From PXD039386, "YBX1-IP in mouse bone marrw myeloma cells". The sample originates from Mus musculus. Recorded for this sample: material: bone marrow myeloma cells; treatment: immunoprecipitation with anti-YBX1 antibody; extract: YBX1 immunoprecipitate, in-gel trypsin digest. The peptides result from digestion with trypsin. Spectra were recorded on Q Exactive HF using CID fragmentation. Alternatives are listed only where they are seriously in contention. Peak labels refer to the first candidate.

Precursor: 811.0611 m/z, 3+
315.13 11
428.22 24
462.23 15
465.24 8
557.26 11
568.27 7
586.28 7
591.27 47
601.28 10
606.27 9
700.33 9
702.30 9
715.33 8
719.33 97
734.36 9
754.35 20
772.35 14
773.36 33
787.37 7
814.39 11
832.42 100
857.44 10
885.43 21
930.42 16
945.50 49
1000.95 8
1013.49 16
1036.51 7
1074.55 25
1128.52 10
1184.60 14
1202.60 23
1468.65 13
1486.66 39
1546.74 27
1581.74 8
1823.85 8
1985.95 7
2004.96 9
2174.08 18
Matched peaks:
b4: 315.13
b5: 428.22
y3: 462.23
b6: 557.26
y4: 591.27
y5-NH3: 702.30
y5: 719.33
b8-H2O: 754.35
b8: 772.35
y6: 832.42
a9: 857.44
b9: 885.43
y7: 945.50
b10: 1013.49
y8: 1074.55
b11: 1128.52
y9-H2O: 1184.60
y9: 1202.60
b14-H2O: 1468.65
b14: 1486.66
y12: 1546.74
b15-H2O: 1581.74
b17-NH3: 1823.85
y16-H2O: 1985.95
y18: 2174.08
Putative IDs: {"DAAGLESQLQDTQELLQEE(+57.02)TR": 0.70}